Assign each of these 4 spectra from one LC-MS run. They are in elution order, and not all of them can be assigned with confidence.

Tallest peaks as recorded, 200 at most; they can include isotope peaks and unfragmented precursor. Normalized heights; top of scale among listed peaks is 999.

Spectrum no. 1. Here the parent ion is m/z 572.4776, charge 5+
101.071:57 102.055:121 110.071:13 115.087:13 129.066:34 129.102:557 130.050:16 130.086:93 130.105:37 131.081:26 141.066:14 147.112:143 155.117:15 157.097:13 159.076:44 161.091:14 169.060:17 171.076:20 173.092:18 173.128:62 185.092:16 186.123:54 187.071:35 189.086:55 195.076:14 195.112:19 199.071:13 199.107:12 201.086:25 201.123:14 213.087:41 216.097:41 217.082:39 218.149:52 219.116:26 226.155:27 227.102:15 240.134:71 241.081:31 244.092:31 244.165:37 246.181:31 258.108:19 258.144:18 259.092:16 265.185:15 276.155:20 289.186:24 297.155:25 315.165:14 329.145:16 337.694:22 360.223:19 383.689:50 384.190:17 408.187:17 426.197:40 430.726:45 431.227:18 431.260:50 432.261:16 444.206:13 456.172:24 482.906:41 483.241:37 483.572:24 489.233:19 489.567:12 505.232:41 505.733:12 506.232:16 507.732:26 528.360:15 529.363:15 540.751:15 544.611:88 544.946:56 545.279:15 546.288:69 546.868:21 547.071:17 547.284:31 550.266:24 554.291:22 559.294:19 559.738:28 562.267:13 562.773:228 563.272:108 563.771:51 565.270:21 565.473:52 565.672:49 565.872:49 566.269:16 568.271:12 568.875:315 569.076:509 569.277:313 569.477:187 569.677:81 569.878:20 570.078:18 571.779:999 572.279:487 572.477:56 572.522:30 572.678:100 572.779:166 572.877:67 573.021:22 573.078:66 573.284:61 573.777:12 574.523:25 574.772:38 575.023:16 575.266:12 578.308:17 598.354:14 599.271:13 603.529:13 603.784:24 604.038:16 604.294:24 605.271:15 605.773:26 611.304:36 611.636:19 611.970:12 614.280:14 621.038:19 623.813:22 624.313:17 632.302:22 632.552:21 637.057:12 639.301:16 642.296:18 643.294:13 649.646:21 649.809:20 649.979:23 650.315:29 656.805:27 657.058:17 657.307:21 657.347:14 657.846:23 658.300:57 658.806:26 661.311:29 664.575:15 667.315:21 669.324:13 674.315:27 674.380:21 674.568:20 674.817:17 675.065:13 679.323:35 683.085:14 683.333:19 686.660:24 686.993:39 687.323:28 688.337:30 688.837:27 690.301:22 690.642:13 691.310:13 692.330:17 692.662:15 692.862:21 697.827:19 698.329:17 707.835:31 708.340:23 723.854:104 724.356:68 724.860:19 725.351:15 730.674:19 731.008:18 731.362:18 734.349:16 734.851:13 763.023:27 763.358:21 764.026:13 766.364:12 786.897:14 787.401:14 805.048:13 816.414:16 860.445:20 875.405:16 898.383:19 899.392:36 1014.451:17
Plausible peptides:
1. EGKEKPDQDAEGKAEEKEGEKDAAAAK - very strong
Mods: none | Chemical formula: C117H192N34O49 | Neutral mass: 2857.352 Da
Annotated peaks: 101.07 Imm-Q, 102.06 a1, 129.10 y1-18, 130.09 y1-17, 130.11 y1-18 isotope, 147.11 y1, 159.08 a2, 169.06 b2-18, 173.09 AE-28 internal, 185.09 PD-28 internal, 186.12 GK internal, 187.07 b2, 201.09 AE internal, 201.12 y2-17, 213.09 PD internal, 216.10 DQ-28 internal, 218.15 y2, 226.16 KP internal, 240.13 KE-18 internal, 241.08 EE-18 internal, 244.09 DQ internal, 258.11 AEG internal, 258.14 KE internal, 259.09 EE internal, 289.19 y3, 297.16 b3-18, 315.17 b3, 329.15 DAAA internal, 337.69 y7(2+), 360.22 y4, 383.69 b7-18(2+), 384.19 b7-18(2+) isotope, 426.20 b4-18, 430.73 y9(2+), 431.23 y9(2+) isotope, 431.26 y5, 432.26 y5 isotope, 444.21 b4, 456.17 PDQD internal, 482.91 y14(3+), 483.24 y14(3+) isotope, 483.57 y14(3+) 2nd isotope, 505.23 b9-18(2+), 505.73 b9-18(2+) isotope, 540.75 b10-18(2+), 544.61 y16(3+), 544.95 y16(3+) isotope, 545.28 y16(3+) 2nd isotope, 546.29 y6, 554.29 b5-18, 559.29 y11(2+), 568.88 parent-18(5+), 569.08 parent-17(5+), 569.28 parent-17(5+) isotope, 569.48 parent-17(5+) 2nd isotope, 569.68 parent-17(5+) 3rd isotope, 572.48 parent(5+), 572.68 parent(5+) isotope, 572.88 parent(5+) 2nd isotope, 573.08 parent(5+) 3rd isotope, 605.27 b11-18(2+), 611.30 y18(3+), 611.64 y18(3+) isotope, 611.97 y18(3+) 2nd isotope, 614.28 b11(2+), 623.81 y12(2+), 624.31 y12(2+) isotope, 649.65 y19(3+), 649.98 y19(3+) isotope, 650.32 y19(3+) 2nd isotope, 674.38 y7, 688.34 y13(2+), 688.84 y13(2+) isotope, 692.33 y20(3+), 692.66 y20(3+) isotope, 697.83 b13-18(2+), 698.33 b13-18(2+) isotope, 723.85 y14(2+), 724.36 y14(2+) isotope, 724.86 y14(2+) 2nd isotope, 730.67 y21(3+), 731.01 y21(3+) isotope, 763.02 y22(3+), 763.36 y22(3+) isotope, 766.36 b7-18, 816.41 y16(2+), 860.45 y9

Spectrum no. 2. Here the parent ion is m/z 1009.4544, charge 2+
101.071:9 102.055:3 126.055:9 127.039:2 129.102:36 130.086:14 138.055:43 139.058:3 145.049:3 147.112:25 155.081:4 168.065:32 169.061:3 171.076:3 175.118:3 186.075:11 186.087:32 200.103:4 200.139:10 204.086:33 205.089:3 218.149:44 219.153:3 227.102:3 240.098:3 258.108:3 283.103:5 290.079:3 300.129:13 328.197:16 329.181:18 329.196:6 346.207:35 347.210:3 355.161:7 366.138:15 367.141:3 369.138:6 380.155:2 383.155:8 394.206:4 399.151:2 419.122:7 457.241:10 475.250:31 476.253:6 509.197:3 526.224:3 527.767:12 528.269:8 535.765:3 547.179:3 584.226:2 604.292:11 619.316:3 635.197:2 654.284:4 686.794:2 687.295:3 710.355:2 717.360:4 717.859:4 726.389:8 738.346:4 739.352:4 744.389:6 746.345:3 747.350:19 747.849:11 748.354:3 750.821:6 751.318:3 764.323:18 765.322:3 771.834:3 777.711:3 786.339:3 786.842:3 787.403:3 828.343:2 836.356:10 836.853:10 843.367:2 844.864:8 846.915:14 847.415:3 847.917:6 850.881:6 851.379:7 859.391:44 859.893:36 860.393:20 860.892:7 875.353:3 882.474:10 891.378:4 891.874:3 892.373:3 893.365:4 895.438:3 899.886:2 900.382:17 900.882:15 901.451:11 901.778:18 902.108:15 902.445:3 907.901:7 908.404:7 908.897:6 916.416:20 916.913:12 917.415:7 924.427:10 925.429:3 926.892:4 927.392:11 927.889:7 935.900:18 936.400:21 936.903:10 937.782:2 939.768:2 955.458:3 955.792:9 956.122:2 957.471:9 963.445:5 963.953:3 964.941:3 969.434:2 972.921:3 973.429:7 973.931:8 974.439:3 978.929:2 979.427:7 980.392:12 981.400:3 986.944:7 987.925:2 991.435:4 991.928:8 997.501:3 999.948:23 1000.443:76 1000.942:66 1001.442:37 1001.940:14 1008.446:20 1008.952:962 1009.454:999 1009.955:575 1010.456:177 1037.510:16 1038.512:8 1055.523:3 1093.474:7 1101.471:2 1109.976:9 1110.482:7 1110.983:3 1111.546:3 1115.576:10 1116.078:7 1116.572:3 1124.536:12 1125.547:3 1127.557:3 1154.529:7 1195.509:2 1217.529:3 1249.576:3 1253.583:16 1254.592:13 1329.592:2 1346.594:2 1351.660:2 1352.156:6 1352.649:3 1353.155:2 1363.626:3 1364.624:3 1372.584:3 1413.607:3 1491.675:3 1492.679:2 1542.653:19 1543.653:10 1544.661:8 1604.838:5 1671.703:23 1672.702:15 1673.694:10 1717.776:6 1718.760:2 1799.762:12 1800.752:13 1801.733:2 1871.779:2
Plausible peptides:
1. ANNPEQNRLSEC(cam)EEQAK as its M+1 isotope - strong
Mods: carbamidomethylation on C12 | Chemical formula: C79H129N27O33S | Neutral mass: 2016.894 Da (M+1 peak)
Annotated peaks: 101.07 Imm-Q, 102.06 Imm-E, 129.10 y1-18, 130.09 y1-17, 147.11 y1, 169.06 b2-17, 186.09 b2, 200.10 QA internal, 200.14 y2-18, 218.15 y2, 219.15 y2 isotope, 227.10 PE internal, 240.10 EQ-18 internal, 258.11 EQ internal, 283.10 b3-17, 290.08 EC(cam) internal, 300.13 b3, 328.20 y3-18, 329.18 y3-17, 346.21 y3, 347.21 y3 isotope, 355.16 PEQ internal, 380.16 b4-17, 419.12 EC(cam)E internal, 457.24 y4-18, 475.25 y4, 476.25 y4 isotope, 509.20 b5-17, 526.22 b5, 547.18 C(cam)EEQ internal, 604.29 y5, 654.28 b6, 746.35 y12(2+), 764.32 y6, 765.32 y6 isotope, 771.83 b13(2+), 836.36 b14(2+), 836.85 b14(2+) isotope, 850.88 y14-17(2+), 851.38 y14-17(2+) isotope, 859.39 y14(2+), 859.89 y14(2+) isotope, 860.39 y14(2+) 2nd isotope, 860.89 y14(2+) 3rd isotope, 875.35 y7-18, 891.38 b15-18(2+), 891.87 b15-18(2+) isotope, 892.37 b15-18(2+) 2nd isotope, 893.37 y7, 900.38 b15(2+), 900.88 b15(2+) isotope, 907.90 y15-17(2+), 908.40 y15-17(2+) isotope, 908.90 y15-17(2+) 2nd isotope, 916.42 y15(2+), 916.91 y15(2+) isotope, 917.42 y15(2+) 2nd isotope, 924.43 b8, 925.43 b8 isotope, 926.89 b16-18(2+), 927.39 b16-17(2+), 927.89 b16-17(2+) isotope, 935.90 b16(2+), 936.40 b16(2+) isotope, 936.90 b16(2+) 2nd isotope, 973.43 y16(2+), 973.93 y16(2+) isotope, 974.44 y16(2+) 2nd isotope, 980.39 y8, 981.40 y8 isotope, 999.95 parent-18(2+), 1000.44 parent-17(2+), 1000.94 parent-17(2+) isotope, 1001.44 parent-17(2+) 2nd isotope, 1001.94 parent-17(2+) 3rd isotope, 1008.95 parent(2+), 1009.45 parent(2+) isotope, 1009.96 parent(2+) 2nd isotope, 1010.46 parent(2+) 3rd isotope, 1037.51 b9, 1038.51 b9 isotope, 1093.47 y9, 1124.54 b10, 1125.55 b10 isotope, 1249.58 y10, 1253.58 b11, 1254.59 b11 isotope, 1346.59 y11-17, 1363.63 y11, 1364.62 y11 isotope, 1413.61 b12, 1491.68 y12, 1492.68 y12 isotope, 1542.65 b13, 1543.65 b13 isotope, 1544.66 b13 2nd isotope, 1671.70 b14, 1672.70 b14 isotope, 1673.69 b14 2nd isotope, 1717.78 y14, 1799.76 b15, 1800.75 b15 isotope

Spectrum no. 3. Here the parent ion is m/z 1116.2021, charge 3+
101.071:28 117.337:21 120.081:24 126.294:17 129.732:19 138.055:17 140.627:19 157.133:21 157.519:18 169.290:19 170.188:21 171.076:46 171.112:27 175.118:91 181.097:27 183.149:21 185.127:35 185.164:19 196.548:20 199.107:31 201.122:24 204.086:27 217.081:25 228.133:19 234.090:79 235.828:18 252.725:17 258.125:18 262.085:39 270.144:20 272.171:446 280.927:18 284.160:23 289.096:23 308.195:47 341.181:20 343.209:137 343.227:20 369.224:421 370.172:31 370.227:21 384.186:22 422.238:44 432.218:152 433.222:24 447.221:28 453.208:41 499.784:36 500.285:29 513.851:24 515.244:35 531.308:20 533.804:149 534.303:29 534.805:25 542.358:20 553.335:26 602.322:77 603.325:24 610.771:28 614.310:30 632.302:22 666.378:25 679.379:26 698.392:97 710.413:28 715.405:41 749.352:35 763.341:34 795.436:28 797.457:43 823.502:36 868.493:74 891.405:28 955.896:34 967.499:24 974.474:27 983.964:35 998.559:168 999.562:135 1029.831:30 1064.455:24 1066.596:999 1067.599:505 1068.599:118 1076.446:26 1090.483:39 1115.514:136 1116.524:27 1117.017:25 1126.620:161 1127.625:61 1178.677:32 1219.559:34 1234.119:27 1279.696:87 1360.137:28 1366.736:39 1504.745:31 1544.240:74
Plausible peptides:
1. LAMDFGGAGAAQQGLTDSC(cam)QSGGVPTAVQNLAPR as its M+1 isotope - strong
Mods: carbamidomethylation on C19 | Chemical formula: C139H225N43O49S2 | Neutral mass: 3345.584 Da (M+1 peak)
Annotated peaks: 101.07 Imm-Q, 120.08 Imm-F, 157.13 a2, 171.11 GL internal, 175.12 y1, 181.10 PT-18 internal, 185.13 b2, 199.11 PT internal, 217.08 TD internal, 228.13 VQ internal, 270.14 PTA internal, 272.17 y2, 289.10 C(cam)Q internal, 341.18 y6-17(2+), 343.21 y3, 533.80 y10(2+), 534.30 y10(2+) isotope, 534.81 y10(2+) 2nd isotope, 698.39 y6, 763.34 b8, 797.46 y7, 868.49 y8, 891.41 b10, 1066.60 y10, 1067.60 y10 isotope, 1068.60 y10 2nd isotope, 1090.48 b12, 1279.70 y13, 1366.74 y14
Probably mixed in: C(cam)TPPIEASQC(cam)HEAEMTDNVNQLLLLDPPR/3 at m/z 1116.87, with 262.09 b2, 369.22 y3, 710.41 y6, 823.50 y7, 1178.68 y10

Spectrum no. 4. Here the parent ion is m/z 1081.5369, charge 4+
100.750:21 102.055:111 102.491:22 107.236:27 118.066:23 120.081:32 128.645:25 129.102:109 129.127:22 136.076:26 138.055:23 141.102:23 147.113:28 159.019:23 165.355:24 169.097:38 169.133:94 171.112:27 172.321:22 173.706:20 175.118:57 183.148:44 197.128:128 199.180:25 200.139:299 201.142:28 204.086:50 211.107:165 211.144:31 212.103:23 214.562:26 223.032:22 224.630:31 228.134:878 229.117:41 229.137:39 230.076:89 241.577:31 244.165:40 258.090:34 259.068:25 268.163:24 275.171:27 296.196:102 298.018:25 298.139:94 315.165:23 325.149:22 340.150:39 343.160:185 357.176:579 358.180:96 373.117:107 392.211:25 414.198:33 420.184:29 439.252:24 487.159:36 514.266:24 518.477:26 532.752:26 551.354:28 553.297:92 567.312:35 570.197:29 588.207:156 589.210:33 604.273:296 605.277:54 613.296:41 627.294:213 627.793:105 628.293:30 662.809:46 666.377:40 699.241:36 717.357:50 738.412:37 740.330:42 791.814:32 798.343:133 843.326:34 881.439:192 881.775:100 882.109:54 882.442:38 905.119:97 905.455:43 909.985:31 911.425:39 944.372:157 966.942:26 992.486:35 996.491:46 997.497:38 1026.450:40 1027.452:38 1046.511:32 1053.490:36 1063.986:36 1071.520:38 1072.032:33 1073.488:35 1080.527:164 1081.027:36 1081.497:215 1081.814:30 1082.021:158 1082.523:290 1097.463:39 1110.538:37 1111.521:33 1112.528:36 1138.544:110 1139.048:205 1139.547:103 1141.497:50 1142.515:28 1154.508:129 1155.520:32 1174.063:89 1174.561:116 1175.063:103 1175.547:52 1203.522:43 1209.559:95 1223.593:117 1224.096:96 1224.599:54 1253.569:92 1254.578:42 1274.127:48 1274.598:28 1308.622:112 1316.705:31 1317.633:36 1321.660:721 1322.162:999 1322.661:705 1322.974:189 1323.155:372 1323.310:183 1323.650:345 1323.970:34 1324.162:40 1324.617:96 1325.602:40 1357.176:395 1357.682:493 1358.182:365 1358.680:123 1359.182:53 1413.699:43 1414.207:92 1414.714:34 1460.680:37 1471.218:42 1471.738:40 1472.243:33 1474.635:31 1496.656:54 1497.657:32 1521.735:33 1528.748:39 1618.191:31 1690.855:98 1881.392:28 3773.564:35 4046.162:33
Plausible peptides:
1. NLEPC(cam)DNTPIIDNIAPVVAGISTEEKEKYDEEISSLYR as its M+1 isotope - moderate
2. NLEPC(cam)DNTPIIDN(deam)IAPVVAGISTEEKEKYDEEISSLYR - very weak
The 1 Da shift has two readings: isotope or deamidation.
Neutral mass: 4322.118 Da (M+1 peak)
Annotated peaks (best match): 102.06 Imm-E, 136.08 Imm-Y, 141.10 AP-28 internal, 169.10 AP internal, 169.13 PV-28 internal, 171.11 VA internal, 175.12 y1, 183.15 PI-28 internal, 197.13 PV internal, 200.14 a2, 201.14 a2 isotope, 211.11 b2-17, 211.14 PI internal, 228.13 b2, 229.12 ID internal, 229.14 b2 isotope, 230.08 DN internal, 258.09 PC(cam) internal, 268.16 APV internal, 296.20 PVV internal, 340.15 b3-17, 343.16 IDN internal, 357.18 b3, 358.18 b3 isotope, 373.12 PC(cam)D internal, 414.20 DNIA internal, 439.25 PIID internal, 487.16 PC(cam)DN internal, 553.30 PIIDN internal, 588.21 PC(cam)DNT internal, 589.21 PC(cam)DNT internal isotope, 666.38 PIIDNI internal, 738.41 y6, 843.33 b7, 881.44 y23(3+), 881.78 y23(3+) isotope, 882.11 y23(3+) 2nd isotope, 882.44 y23(3+) 3rd isotope, 905.12 y24(3+), 905.46 y24(3+) isotope, 944.37 b8, 996.49 y8, 997.50 y8 isotope, 1053.49 y17(2+), 1111.52 y9, 1112.53 y9 isotope, 1138.54 y19(2+), 1139.05 y19(2+) isotope, 1139.55 y19(2+) 2nd isotope, 1154.51 b10, 1155.52 b10 isotope, 1174.06 y20(2+), 1174.56 y20(2+) isotope, 1175.06 y20(2+) 2nd isotope, 1223.59 y21(2+), 1224.10 y21(2+) isotope, 1224.60 y21(2+) 2nd isotope, 1274.60 y10, 1321.66 y23(2+), 1322.16 y23(2+) isotope, 1322.66 y23(2+) 2nd isotope, 1323.16 y23(2+) 3rd isotope, 1357.18 y24(2+), 1357.68 y24(2+) isotope, 1358.18 y24(2+) 2nd isotope, 1358.68 y24(2+) 3rd isotope, 1496.66 b13, 1497.66 b13 isotope

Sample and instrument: Species: Homo sapiens. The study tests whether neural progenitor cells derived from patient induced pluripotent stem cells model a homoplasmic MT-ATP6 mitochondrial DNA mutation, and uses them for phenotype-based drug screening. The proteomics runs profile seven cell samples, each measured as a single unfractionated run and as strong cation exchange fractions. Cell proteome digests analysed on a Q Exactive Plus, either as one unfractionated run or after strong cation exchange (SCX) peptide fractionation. Sample details: method: strong cation exchange fractionation; extract: strong cation exchange peptide fraction; fraction: SCX fraction 4. Enzyme used for proteolysis: trypsin. Fragmented by HCD.